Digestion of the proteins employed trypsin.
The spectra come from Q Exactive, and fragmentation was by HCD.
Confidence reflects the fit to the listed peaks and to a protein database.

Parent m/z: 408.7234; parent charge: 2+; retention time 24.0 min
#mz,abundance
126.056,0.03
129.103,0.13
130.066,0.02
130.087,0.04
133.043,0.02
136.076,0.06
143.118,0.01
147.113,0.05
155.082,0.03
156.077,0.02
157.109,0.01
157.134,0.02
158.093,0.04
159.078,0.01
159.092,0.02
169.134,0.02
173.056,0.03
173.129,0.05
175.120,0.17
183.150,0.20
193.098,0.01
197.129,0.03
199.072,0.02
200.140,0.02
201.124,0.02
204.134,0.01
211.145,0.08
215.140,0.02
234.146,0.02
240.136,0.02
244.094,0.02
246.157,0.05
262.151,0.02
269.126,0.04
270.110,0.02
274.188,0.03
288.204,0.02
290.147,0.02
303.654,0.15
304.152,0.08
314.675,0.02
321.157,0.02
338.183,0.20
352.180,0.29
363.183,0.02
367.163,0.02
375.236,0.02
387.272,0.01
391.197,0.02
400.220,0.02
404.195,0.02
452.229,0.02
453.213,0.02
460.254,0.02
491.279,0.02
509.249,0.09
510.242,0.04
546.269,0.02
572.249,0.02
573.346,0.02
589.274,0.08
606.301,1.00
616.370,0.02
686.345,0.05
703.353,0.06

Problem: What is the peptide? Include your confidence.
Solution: LPPGNYR
Confidence in the match: high

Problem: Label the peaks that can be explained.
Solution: imm Y (136.076), internal PG (155.082), y1-H2O+ (157.109), y1-NH3+ (158.093), y1+ (175.120), a2+ (183.150), b2+ (211.145), internal PGN (269.126), y5++ (303.654), y2-NH3+ (321.157), y2+ (338.183), y6++ (352.180), y3+ (452.229), y4+ (509.249), y5-NH3+ (589.274), y5+ (606.301), y6+ (703.353)